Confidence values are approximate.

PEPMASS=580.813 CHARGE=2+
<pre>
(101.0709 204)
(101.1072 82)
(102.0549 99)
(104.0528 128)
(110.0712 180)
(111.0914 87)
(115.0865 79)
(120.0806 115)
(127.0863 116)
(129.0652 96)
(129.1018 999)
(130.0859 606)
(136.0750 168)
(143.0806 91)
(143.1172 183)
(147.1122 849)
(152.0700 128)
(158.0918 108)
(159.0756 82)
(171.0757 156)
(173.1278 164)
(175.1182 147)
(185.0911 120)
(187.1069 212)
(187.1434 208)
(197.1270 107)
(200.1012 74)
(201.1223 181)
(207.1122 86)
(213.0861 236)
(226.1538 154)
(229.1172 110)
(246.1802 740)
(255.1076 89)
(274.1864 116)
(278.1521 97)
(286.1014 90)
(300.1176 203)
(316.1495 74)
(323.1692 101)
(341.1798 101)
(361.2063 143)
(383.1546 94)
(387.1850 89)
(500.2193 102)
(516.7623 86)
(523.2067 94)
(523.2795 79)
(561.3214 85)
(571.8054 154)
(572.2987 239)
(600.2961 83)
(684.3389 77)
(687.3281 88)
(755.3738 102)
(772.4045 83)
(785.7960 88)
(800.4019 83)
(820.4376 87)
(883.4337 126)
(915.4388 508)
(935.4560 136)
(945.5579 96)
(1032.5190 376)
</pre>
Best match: KPDSTASIDVK [very strong, 99%]
Elemental formula: C49H85N13O19 | Bond coverage: 8 of 10 | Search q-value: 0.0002 | Taxon: Brugia malayi | Residues the ladder does not order: S4-A6
Assignments: 101.11 -> a1 | 129.10 -> y1-H2O | 130.09 -> y1-NH3 | 147.11 -> y1 | 159.08 -> AS internal | 173.13 -> SI-CO internal | 185.09 -> PD-CO internal | 201.12 -> SI internal | 213.09 -> PD internal | 226.15 -> b2 | 229.12 -> ID internal | 246.18 -> y2 | 300.12 -> PDS internal | 316.15 -> SID internal | 323.17 -> b3-H2O | 341.18 -> b3 | 361.21 -> y3 | 387.19 -> ASID internal | 516.76 -> y10^2 | 561.32 -> y5 | 571.81 -> parent-H2O^2 | 572.30 -> parent-NH3^2 | 600.30 -> b6 | 687.33 -> b7 | 820.44 -> y8 | 915.44 -> b9 | 935.46 -> y9 | 1032.52 -> y10

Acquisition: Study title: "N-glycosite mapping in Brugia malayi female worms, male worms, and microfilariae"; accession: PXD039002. Sampled organism(s): Brugia malayi. Conditions of this sample: material: whole worms; time: adult male; treatment: PNGase F deglycosylation in 18O water; extract: total tryptic peptides (no enrichment). The enzyme used for digestion was trypsin. Acquisition instrument: Q Exactive.